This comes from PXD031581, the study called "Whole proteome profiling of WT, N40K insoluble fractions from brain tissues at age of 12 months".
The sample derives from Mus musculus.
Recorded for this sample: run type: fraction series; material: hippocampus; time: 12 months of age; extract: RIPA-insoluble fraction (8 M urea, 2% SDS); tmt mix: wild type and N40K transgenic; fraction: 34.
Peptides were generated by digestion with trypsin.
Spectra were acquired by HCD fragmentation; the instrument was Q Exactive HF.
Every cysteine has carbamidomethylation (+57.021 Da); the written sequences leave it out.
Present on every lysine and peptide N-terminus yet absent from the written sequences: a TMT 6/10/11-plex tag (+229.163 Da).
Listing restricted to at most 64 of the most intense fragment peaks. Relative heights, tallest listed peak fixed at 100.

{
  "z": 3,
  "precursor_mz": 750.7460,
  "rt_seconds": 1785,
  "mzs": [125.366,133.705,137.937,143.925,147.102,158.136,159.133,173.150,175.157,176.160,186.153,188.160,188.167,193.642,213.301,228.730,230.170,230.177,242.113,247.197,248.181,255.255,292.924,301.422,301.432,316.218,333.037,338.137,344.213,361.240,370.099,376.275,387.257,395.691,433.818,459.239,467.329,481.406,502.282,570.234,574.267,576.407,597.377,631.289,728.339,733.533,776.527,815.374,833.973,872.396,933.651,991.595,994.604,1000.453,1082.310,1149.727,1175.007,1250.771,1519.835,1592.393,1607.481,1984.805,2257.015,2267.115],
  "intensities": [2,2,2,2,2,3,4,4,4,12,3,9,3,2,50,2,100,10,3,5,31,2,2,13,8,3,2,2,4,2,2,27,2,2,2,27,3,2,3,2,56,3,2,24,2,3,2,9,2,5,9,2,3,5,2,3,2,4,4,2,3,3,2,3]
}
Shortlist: {"NDDGPSGQTSESLKK": "near certain, 99%"}
Modified residues: only the fixed ones
Formula: C86[13C]12H163N22[15N]3O34
Monoisotopic mass: 2249.2108 Da
Cleavages seen: 12 of 14
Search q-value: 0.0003
Protein: SAFB-like transcription modulator (Sltm, Q8CH25)
Position in protein: 527-541
Taxon: Mus musculus
Observed mass: 2249.216 Da
Assignments:
230.170	tag ion
574.267	b3
376.275	y1
459.239	b2
631.289	b4
815.374	b6
933.651	y4
872.396	b7
1000.453	b8
344.213	b1
1250.771	y7
733.533	y2
467.329	y4^2
316.218	a1
242.113	int GPS
1149.727	y6
728.339	b5